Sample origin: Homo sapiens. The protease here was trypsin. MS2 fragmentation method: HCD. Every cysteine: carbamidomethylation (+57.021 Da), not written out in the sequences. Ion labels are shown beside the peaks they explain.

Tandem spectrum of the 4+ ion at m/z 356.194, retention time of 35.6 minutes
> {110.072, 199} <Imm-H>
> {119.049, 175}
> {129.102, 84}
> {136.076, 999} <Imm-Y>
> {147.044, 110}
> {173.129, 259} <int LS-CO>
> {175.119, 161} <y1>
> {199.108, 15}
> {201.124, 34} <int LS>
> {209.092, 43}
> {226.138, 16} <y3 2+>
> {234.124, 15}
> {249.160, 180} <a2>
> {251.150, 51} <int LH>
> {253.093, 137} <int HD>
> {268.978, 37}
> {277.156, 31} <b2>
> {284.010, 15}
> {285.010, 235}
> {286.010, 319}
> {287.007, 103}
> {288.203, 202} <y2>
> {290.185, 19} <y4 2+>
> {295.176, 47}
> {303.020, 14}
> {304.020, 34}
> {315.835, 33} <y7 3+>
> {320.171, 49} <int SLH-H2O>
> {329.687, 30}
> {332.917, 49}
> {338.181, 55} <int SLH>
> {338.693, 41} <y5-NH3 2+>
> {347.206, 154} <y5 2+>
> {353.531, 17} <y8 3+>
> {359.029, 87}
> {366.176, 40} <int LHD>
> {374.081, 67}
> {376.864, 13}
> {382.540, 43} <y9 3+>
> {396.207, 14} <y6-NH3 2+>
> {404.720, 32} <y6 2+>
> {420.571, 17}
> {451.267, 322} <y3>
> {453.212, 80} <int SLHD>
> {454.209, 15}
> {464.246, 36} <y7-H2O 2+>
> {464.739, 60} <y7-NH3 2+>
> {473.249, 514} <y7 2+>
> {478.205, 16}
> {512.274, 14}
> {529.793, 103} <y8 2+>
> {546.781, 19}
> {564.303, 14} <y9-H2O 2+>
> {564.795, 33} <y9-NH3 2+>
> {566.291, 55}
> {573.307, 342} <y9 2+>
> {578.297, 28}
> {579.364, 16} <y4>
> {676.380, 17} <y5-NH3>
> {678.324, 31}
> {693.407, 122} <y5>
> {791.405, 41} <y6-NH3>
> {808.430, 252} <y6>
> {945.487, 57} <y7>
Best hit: YLSLHDNKYIR
ID confidence: almost certain, 99%
Lower-ranked matches: none
Formula: C65H100N18O18; Bonds covered: 9 of 10; Protein: WD repeat-containing protein 82 (WDR82, Q6UXN9); Protein's organism: Homo sapiens